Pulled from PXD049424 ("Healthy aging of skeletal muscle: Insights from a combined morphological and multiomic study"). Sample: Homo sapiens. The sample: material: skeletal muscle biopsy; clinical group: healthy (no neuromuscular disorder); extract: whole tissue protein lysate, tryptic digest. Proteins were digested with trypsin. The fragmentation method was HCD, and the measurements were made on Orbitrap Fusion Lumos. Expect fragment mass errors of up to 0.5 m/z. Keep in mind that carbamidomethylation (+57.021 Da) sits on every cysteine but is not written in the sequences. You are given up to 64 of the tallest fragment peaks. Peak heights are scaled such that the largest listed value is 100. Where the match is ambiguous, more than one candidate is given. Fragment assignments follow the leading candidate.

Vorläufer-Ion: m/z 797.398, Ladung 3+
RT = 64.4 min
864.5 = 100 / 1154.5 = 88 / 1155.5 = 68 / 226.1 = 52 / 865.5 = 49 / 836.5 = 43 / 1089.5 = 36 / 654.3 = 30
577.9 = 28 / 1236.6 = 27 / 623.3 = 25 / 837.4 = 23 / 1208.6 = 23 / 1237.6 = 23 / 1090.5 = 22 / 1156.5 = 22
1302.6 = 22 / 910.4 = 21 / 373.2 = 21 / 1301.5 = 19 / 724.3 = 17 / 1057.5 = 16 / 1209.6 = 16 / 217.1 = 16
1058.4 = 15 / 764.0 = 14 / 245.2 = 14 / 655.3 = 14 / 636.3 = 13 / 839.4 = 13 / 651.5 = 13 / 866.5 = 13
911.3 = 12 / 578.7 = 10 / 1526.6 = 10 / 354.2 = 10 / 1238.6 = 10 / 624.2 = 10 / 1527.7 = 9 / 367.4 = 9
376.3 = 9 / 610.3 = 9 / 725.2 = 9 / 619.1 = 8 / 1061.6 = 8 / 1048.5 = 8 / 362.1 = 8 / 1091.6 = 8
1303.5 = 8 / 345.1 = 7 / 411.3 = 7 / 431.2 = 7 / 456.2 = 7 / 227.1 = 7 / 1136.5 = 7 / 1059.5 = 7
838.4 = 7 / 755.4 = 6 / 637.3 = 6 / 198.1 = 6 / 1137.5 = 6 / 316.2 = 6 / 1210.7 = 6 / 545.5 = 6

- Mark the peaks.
  376.3,b7(2+)
411.3,y3
456.2,b4
545.5,b10(2+)
577.9,y10(2+)
610.3,b11-NH3(2+) or b11-H2O(2+)
619.1,b11(2+)
623.3,y5
624.2,y5 M+1
636.3,b6-H2O
651.5,y11(2+)
654.3,b6
655.3,b6 M+1
724.3,y6
725.2,y6 M+1
764.0,y13(2+)
836.5,a8
839.4,y7
864.5,b8
865.5,b8 M+1
910.4,y8
911.3,y8 M+1
1057.5,y9
1089.5,b10
1090.5,b10 M+1
1136.5,y10-H2O
1154.5,y10
1155.5,y10 M+1
1236.6,b11
1237.6,b11 M+1
1301.5,y11
1526.6,y13
1527.7,y13 M+1

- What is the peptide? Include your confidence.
  * VRAEPTPLPQFPFADTPDTYK	strong

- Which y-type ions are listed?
  y3, y5, y6, y7, y8, y9, y10, y11 and y13.

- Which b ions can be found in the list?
  b4, b6, b7, b8, b10 and b11.

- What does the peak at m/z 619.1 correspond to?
  The signal at m/z 619.1 is annotated b11(2+): the first 11 residues (VRAEPTPLPQF), charge 2+.